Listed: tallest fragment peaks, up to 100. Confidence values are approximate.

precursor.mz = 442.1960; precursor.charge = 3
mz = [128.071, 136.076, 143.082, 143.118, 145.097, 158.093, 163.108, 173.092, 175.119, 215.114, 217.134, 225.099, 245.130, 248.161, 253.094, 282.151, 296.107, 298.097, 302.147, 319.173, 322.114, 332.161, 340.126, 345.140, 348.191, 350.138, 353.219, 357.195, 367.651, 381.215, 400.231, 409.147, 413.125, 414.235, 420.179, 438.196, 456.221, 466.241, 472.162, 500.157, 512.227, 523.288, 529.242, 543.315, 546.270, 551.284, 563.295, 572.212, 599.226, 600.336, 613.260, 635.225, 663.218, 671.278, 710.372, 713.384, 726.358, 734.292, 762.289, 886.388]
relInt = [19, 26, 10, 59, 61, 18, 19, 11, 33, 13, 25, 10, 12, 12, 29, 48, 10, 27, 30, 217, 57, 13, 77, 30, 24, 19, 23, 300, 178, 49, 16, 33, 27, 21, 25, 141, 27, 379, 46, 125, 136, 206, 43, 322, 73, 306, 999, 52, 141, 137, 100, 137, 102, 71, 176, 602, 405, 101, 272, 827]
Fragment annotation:
Y immonium 136.076
y1-NH3 158.093
y1 175.119
y2-NH3 215.114
int. PF-CO 217.134
int. DH-CO 225.099
int. PF 245.130
int. DH 253.094
y5 2+ 282.151
int. HC[Carbamidomethyl] 298.097
y3-NH3 302.147
y3 319.173
int. SDH-H2O 322.114
int. PFS 332.161
int. SDH 340.126
int. DHC[Carbamidomethyl] 413.125
y4 466.241
int. SDHC[Carbamidomethyl] 500.157
y8 2+ 512.227
y5-NH3 546.270
y5 563.295
b5 599.226
y10 2+ 613.260
y6 726.358
a6 734.292
b6 762.289
y7 886.388
Candidate peptides:
1. VSDHC[Carbamidomethyl]YPFSGR | 0.99
PTMs: carbamidomethylation on C5
Elemental formula: C57H81N17O18S
Calculated mass: 1323.5666 Da
Mass error: -0.3 ppm
Backbone bonds with an ion: 8 of 10
Protein match: Tubulointerstitial nephritis antigen-like (TINAGL1, Q9GZM7)
Position in protein: 288-298
Order not fixed by the main ion series: S2-D3, S9-G10

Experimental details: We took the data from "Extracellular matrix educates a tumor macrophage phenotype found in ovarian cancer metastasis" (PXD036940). The specimen is from Homo sapiens. Recorded for this sample: clinical group: ovarian cancer metastasis; extract: ECM enrichment, urea solubilization, trypsin digest. Digested with trypsin. Instrument of acquisition: Q Exactive.